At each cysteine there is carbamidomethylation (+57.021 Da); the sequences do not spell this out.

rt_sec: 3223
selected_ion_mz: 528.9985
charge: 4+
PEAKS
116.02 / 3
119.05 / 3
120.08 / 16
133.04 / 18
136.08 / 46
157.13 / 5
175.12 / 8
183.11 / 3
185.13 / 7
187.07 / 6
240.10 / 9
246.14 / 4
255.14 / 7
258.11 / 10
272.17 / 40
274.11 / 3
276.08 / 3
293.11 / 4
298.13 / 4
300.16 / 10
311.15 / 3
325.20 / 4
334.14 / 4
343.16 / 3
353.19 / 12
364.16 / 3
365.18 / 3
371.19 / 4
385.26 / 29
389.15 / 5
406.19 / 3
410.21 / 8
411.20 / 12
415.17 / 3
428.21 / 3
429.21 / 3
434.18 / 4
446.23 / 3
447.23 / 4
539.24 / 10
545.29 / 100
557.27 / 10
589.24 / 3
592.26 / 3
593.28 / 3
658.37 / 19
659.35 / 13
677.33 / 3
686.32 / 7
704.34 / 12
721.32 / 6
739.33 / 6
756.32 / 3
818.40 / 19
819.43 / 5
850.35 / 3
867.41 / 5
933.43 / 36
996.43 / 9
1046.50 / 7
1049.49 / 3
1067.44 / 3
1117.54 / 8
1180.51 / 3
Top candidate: EQLGEFYEALDCLCIPR
Match confidence: confident, 99%
Close rivals: none in contention
Elemental formula: C92H141N23O30S2; Precursor mass error: -0.3 ppm; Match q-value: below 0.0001; Taxon: Homo sapiens; Precursor neutral mass: 2111.965 Da; Order not shown by the fragments: E1-Q2, Y7-E8, P16-R17
Peak identities:
- y2+, 272.17
- y3+, 385.26
- y4+, 545.29
- y5+, 658.37
- y6+, 818.40
- y7+, 933.43
- y8+, 1046.50
- y9+, 1117.54
- b2+, 258.11
- b3+, 371.19
- b4+, 428.21
- b5+, 557.27
- b6+, 704.34
- b8+, 996.43
- y2-NH3+, 255.14
- b2-H2O+, 240.10
- b3-H2O+, 353.19
- b4-H2O+, 410.21
- b5-H2O+, 539.24
- b6-H2O+, 686.32
- b7-NH3+, 850.35
- internal-GE, 187.07
- internal-YE, 293.11
- internal-LDC, 389.15
- internal-LGEF, 447.23
- imm F, 120.08
- imm C(cam), 133.04
- imm Y, 136.08

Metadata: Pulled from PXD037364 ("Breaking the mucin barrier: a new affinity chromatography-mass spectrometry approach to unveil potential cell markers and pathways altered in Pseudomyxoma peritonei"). The study covers Homo sapiens and Trypanosoma cruzi cruzi. For digestion, trypsin was used. Acquisition instrument: TripleTOF 6600.